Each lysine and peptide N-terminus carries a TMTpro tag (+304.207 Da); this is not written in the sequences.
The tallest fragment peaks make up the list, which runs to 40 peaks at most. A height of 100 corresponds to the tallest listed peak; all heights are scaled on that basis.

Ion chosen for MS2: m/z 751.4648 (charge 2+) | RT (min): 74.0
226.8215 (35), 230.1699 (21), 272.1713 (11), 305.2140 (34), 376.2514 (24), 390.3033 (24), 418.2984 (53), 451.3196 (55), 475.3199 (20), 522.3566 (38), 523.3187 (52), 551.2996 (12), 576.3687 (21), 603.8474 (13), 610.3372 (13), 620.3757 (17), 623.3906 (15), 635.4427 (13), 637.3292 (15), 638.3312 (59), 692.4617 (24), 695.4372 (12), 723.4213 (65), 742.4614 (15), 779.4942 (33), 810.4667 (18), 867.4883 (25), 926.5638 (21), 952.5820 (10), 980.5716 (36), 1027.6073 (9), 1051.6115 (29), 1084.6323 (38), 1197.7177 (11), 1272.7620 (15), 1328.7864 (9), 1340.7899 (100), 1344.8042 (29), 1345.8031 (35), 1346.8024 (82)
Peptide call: LGTFSGLAK
Estimated confidence: very strong, 99%
PTMs: only the fixed ones
Chemical formula: C57[13C]14H118N12[15N]4O18
Precursor error: -0.7 ppm
Intensity explained: 44%
Organism: Bdellovibrio bacteriovorus
Measured neutral mass: 1500.915 Da
Residues whose order the peaks leave open: none
What each peak is:
| m/z | ion |
|---|---|
| 305.2140 | tag ion |
| 390.3033 | a1 |
| 418.2984 | b1 |
| 451.3196 | y1 |
| 475.3199 | b2 |
| 522.3566 | y2 |
| 576.3687 | b3 |
| 635.4427 | y3 |
| 692.4617 | y4 |
| 742.4614 | parent-H2O 2+ |
| 779.4942 | y5 |
| 810.4667 | b5 |
| 867.4883 | b6 |
| 926.5638 | y6 |
| 952.5820 | a7 |
| 980.5716 | b7 |
| 1027.6073 | y7 |
| 1051.6115 | b8 |
| 1084.6323 | y8 |

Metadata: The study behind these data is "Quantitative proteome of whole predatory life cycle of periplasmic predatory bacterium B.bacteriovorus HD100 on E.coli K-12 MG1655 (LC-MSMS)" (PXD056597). The sample analysed here came from Bdellovibrio bacteriovorus HD100. The sample: strain: HD100 and K-12 MG1655; material: cell pellet; genotype: wild type; medium: Ca/HEPES buffer. Protease: trypsin. Acquisition was done on Orbitrap Fusion Lumos.